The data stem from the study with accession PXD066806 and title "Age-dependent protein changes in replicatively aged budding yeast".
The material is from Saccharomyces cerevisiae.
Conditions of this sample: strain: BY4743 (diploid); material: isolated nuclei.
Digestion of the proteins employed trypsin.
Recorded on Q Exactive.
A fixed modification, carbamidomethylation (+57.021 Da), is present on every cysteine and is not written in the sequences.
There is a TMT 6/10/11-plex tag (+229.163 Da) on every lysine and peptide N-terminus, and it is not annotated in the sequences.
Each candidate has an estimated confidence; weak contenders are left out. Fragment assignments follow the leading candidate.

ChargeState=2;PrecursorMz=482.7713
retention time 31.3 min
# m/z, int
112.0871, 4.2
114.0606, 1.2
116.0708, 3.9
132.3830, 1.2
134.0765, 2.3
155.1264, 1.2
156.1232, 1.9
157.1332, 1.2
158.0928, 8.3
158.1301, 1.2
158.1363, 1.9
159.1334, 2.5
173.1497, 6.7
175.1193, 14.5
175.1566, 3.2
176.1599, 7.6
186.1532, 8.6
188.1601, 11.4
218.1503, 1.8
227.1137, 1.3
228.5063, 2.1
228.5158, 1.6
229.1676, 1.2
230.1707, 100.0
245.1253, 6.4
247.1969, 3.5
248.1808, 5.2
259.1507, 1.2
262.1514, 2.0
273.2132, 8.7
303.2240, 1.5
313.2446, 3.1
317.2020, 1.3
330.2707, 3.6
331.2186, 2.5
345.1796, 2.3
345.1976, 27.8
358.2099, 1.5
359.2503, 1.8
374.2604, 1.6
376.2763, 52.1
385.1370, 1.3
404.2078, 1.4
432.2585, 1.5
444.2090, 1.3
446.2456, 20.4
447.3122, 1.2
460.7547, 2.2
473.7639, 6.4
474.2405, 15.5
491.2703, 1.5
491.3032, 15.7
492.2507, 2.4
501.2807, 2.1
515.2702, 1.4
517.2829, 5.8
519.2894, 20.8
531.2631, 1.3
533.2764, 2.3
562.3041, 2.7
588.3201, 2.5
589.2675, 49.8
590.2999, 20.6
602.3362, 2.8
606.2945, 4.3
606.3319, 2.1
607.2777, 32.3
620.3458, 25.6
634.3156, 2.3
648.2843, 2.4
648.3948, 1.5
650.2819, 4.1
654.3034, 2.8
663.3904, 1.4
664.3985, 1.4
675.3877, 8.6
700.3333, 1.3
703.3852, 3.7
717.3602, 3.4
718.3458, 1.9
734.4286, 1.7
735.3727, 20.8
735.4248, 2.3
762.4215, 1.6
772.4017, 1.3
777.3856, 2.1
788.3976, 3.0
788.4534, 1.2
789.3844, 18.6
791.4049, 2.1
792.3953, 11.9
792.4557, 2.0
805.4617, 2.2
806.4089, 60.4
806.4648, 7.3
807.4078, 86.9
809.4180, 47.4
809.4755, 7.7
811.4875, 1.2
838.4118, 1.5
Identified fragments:
| m/z | ion |
|---|---|
| 230.1707 | cleaved tag |
| 519.2894 | y5 |
| 590.2999 | b4 |
| 446.2456 | b2 |
| 175.1193 | y1 |
| 675.3877 | a5 |
| 158.0928 | y1-NH3 |
| 473.7639 | p-H2O^2 |
| 245.1253 | y2-NH3 |
| 112.0871 | immonium R-NH3 |
| 703.3852 | b5 |
| 562.3041 | a4 |
| 331.2186 | b1 |
| 634.3156 | y6 |
| 533.2764 | b3 |
| 501.2807 | y5-H2O |
| 262.1514 | y2 |
| 303.2240 | a1 |
| 432.2585 | y4 |
| 358.2099 | y3-NH3 |
| 515.2702 | b3-H2O |
| 772.4017 | b6-H2O |
Match: TDSGISR
Confidence: probable, 90%
Calculated mass: 963.5188 Da; Precursor mass error: +9.6 ppm; Matched intensity: 27%; Backbone bonds with an ion: 6 of 6; Source protein: Multifunctional tryptophan biosynthesis protein (TRP3, P00937); Protein positions: 70-76; Precursor neutral mass: 963.528 Da